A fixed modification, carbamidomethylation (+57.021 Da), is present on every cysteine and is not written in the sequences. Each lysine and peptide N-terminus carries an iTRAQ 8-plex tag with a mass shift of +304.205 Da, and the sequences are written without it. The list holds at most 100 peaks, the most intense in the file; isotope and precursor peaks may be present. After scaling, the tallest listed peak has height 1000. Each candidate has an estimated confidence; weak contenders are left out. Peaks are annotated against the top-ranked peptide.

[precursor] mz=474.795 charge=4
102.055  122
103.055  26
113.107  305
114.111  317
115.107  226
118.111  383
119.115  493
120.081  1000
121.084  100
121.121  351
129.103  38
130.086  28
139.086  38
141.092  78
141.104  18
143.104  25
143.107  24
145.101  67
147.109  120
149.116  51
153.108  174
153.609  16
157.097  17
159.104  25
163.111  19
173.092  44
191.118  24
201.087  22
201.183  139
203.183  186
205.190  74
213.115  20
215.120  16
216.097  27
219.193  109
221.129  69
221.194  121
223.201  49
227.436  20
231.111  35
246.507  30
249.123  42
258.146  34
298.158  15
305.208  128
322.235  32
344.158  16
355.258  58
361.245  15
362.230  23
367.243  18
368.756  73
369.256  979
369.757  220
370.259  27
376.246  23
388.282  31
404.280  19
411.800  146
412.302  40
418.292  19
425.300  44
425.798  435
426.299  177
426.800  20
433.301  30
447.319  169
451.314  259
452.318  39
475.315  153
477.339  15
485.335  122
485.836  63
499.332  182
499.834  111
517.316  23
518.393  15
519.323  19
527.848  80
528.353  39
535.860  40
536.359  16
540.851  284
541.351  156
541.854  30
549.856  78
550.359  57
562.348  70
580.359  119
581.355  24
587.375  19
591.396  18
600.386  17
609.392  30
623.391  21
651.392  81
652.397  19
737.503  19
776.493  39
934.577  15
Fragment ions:
  451.314 y1 +K
  580.359 y2 +E
  651.392 y3 +A
  737.503 b1 +K
  369.256 b1++
  425.798 b2++ +I
  499.332 b3++ +F
  549.856 b4++ +T
  623.391 b5++ +F
  433.301 y1-H2O
  562.348 y2-H2O
  540.851 b4-H2O++
  173.092 internal-AE-CO
  201.087 internal-AE
  231.111 internal-FT-H2O
  249.123 internal-FT
  102.055 E immonium
  305.208 tag ion
  113.107 reporter ion
  114.111 reporter ion
  115.107 reporter ion
  118.111 reporter ion
  119.115 reporter ion
  121.121 reporter ion
  369.757 b1++ isotope
  370.259 b1++ 2nd isotope
  426.299 b2++ isotope
  426.800 b2++ 2nd isotope
  452.318 y1 isotope
  499.834 b3++ isotope
  541.351 b4-H2O++ isotope
  541.854 b4-H2O++ 2nd isotope
  550.359 b4++ isotope
  652.397 y3 isotope
Putative peptide: KIFTFAEK
Estimated confidence: 0.99
Calculated monoisotopic mass: 1895.1648 Da
Cleavages seen: 7 of 7
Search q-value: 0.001
Protein's organism: Capra hircus
Order taken from the database: none

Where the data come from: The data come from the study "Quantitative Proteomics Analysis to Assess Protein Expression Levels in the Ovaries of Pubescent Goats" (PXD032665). Sample: Capra hircus. Conditions of this sample: strain: Anhui white goat; material: ovary; itraq mix: prepubertal and pubertal ovaries. Proteolytic enzyme: trypsin. Note that the instrument was Q Exactive HF.